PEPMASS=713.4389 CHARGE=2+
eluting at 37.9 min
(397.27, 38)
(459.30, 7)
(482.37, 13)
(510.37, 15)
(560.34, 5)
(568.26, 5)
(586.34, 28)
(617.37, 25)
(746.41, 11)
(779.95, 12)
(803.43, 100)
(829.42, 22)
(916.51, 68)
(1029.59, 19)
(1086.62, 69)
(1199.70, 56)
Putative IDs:
  ILLGLIGEGTGIAAK (confident, 99%)
Modifications: none
Formula: C65H116N16O19
Monoisotopic mass: 1424.8603 Da
Matched intensity: 84%
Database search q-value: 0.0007
Measured neutral mass: 1424.863 Da
Ion assignments: 803.43 = y9, 1086.62 = y12, 916.51 = y10, 1199.70 = y13, 397.27 = b4, 617.37 = y7, 1029.59 = y11, 510.37 = b5, 746.41 = y8, 459.30 = y5, 560.34 = y6

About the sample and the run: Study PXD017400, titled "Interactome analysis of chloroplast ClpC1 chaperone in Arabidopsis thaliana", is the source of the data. Organism: Arabidopsis thaliana. The sample: material: rosette leaf, StrepTactin affinity eluate. The protease here was trypsin. For these measurements the instrument was Q Exactive.